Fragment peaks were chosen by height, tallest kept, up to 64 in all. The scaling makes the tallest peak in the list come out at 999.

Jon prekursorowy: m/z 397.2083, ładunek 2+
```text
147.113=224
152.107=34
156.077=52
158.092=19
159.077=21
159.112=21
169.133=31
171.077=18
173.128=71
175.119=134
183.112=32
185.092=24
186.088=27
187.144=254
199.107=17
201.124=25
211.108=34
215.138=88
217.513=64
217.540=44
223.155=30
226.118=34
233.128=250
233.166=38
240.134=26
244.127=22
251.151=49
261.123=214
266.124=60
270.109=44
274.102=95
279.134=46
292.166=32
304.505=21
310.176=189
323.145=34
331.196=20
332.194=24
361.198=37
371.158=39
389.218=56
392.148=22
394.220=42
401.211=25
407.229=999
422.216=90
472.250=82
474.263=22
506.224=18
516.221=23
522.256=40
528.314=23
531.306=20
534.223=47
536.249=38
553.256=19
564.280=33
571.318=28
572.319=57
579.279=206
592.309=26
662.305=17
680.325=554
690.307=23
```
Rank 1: ITGDPYK [0.99]
Mods: none; Molecular formula: C36H56N8O12; Monoisotopic mass: 792.4018 Da; Error: +0.3 ppm; Explained intensity: 65%; Source protein: Far upstream element-binding protein 1 (FUBP1, Q96AE4); Taxon: Homo sapiens; Observed mass: 792.402 Da
Ions assigned:
147.113: y1
159.077: TG internal
187.144: a2
215.138: b2
233.128: PY-CO internal
261.123: PY internal
270.109: GDP internal
274.102: TGD internal
292.166: y2-H2O
310.176: y2
371.158: TGDP internal
389.218: y3-H2O
407.229: y3
522.256: y4
579.279: y5
680.325: y6

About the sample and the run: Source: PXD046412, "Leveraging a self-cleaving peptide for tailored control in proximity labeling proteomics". Material from Homo sapiens was analysed. The sample: material: cells; extract: streptavidin pull-down of biotinylated proteins. Proteins were proteolysed with trypsin. The instrument was Q Exactive HF. The software merged each recognised isotope cluster into one peak at charge 1.